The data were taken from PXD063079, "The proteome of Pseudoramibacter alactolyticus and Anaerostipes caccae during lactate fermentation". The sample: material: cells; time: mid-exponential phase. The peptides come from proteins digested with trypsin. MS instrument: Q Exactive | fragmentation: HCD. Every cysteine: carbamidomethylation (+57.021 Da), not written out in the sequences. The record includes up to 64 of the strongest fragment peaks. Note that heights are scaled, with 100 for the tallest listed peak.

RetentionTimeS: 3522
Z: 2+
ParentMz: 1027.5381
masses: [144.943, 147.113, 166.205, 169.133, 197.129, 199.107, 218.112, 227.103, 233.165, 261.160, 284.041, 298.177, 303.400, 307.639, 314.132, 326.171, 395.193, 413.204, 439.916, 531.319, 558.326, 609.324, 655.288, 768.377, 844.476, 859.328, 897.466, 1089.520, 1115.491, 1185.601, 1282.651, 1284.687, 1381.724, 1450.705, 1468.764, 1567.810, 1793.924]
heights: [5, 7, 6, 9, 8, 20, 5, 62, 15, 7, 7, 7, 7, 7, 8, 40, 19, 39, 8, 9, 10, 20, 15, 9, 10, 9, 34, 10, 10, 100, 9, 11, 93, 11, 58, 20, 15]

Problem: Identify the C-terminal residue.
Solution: K, that is, lysine.

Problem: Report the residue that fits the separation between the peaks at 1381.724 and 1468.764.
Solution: Spacing 87.040 -> serine (S), residue mass 87.032.

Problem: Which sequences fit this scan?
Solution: FIPEVSPVPDEIEAIAEAK (firm, 99%)

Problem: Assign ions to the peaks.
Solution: 147.113 y1 +K, 531.319 y5, 844.476 y8 +IEA, 1185.601 y11 +PDE, 1284.687 y12 +V, 1381.724 y13 +P, 1468.764 y14 +S, 1567.810 y15 +V, 1793.924 y17 +PE, 897.466 y17^2, 261.160 b2 +FI, 233.165 a2, 169.133 int. PV-CO, 197.129 int. PV, 199.107 int. PE-CO, 227.103 int. PE, 326.171 int. PEV, 413.204 int. PEVS, 609.324 int. PEVSPV

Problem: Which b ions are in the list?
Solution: b2.